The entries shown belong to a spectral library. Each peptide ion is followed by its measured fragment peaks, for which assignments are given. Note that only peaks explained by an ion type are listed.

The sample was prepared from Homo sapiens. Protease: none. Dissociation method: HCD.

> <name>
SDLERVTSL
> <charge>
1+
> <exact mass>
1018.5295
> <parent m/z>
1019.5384
201.1251 <0.016> y2-H2O+
203.0679 <0.016> b2+
243.1339 <0.035> int. LE
316.1516 <0.080> b3+
399.2365 <0.029> int. LER
417.2018 <0.019> a4+
445.1923 <0.072> b4+
558.3268 <0.055> y5-NH3+
573.3013 <0.035> a5+
575.3516 <0.177> y5+
584.2686 <0.166> b5-NH3+
601.2948 <0.189> b5+
672.3676 <0.038> a6+
683.3354 <0.099> b6-NH3+
686.3909 <0.017> y6-H2O+
700.3641 <0.039> b6+
704.3954 <0.144> y6+
784.3824 <0.034> b7-NH3+
799.4772 <0.016> y7-H2O+
801.4163 <0.038> b7+
817.4785 <1.000> y7+
870.4339 <0.020> b8-H2O+
888.4471 <0.068> b8+
932.5079 <0.016> y8+
1001.5346 <0.404> precursor-H2O+
1002.5188 <0.016> precursor-NH3+
END
Confidence in the match: confident, 99%

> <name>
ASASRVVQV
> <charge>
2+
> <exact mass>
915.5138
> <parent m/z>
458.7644
118.0861 <0.209> y1+
131.0817 <0.470> a2+
141.0653 <0.099> b2-H2O+
159.0766 <0.511> b2+
212.1039 <0.116> b3-H2O+
228.1345 <0.557> y2-H2O+
229.1181 <0.411> y2-NH3+
246.1443 <0.176> y2+
473.2451 <0.298> b5+
544.3234 <0.231> a6+
572.3185 <0.452> b6+
643.3867 <0.473> a7+
653.3705 <0.078> b7-H2O+
670.3934 <0.220> y6-NH3+
671.3849 <1.000> b7+
687.4167 <0.385> y6+
741.4277 <0.297> y7-NH3+
758.4521 <0.878> y7+
771.4484 <0.144> a8+
799.4414 <0.418> b8+
828.4621 <0.164> y8-NH3+
845.4847 <0.338> y8+
END
Confidence in the match: confident, 99%

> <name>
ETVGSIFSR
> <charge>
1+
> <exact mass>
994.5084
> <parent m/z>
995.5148
112.0865 <0.058> imm R-NH3
175.1189 <0.242> y1+
231.0986 <0.094> b2+
240.1340 <0.055> int. TVG-H2O
258.1449 <0.100> int. TVG
369.1786 <0.052> b4-H2O+
387.1906 <0.048> b4+
409.2209 <0.051> y3+
456.2060 <0.236> b5-H2O+
474.2215 <0.109> b5+
505.2755 <0.045> y4-NH3+
522.3052 <0.070> y4+
559.3141 <0.107> a6+
569.2949 <0.142> b6-H2O+
587.3090 <0.055> b6+
666.3540 <0.066> y6+
716.3716 <0.054> b7-H2O+
866.4742 <0.231> y8+
977.5051 <1.000> precursor-H2O+
978.4831 <0.122> precursor-NH3+
END
Confidence in the match: confident, 99%

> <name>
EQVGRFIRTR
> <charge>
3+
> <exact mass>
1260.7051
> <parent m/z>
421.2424
120.0803 <0.089> imm F
175.1197 <0.188> y1+
240.0980 <0.279> b2-H2O+
258.1086 <0.091> b2+
276.1663 <0.057> y2+
346.7126 <0.081> y5++
378.2271 <0.288> y9+++
415.2394 <0.983> precursor-H2O+++
415.5734 <1.000> precursor-NH3+++
424.7629 <0.087> y6++
432.2646 <0.095> y3+
444.7618 <0.957> y7-NH3++
453.2766 <0.103> y7++
494.2954 <0.796> y8-NH3++
502.8087 <0.262> y8++
544.2978 <0.065> b9++
558.3253 <0.220> y9-NH3++
566.8354 <0.089> y9++
675.3885 <0.046> y5-NH3+
END
Confidence in the match: confident, 99%

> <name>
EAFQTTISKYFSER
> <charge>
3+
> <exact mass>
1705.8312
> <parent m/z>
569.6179
120.0810 <1.000> imm F
136.0743 <0.161> imm Y
173.0909 <0.278> a2+
183.0754 <0.160> b2-H2O+
458.7253 <0.209> y7++
538.2573 <0.287> y4+
565.7940 <0.151> y9++
616.3198 <0.578> y10++
671.8361 <0.632> y11-NH3++
680.3365 <0.235> y11++
701.3162 <0.429> y5+
916.4455 <0.399> y7+
1029.5238 <0.144> y8+
1030.5360 <0.171> y8+ isotope
END
Confidence in the match: confident, 99%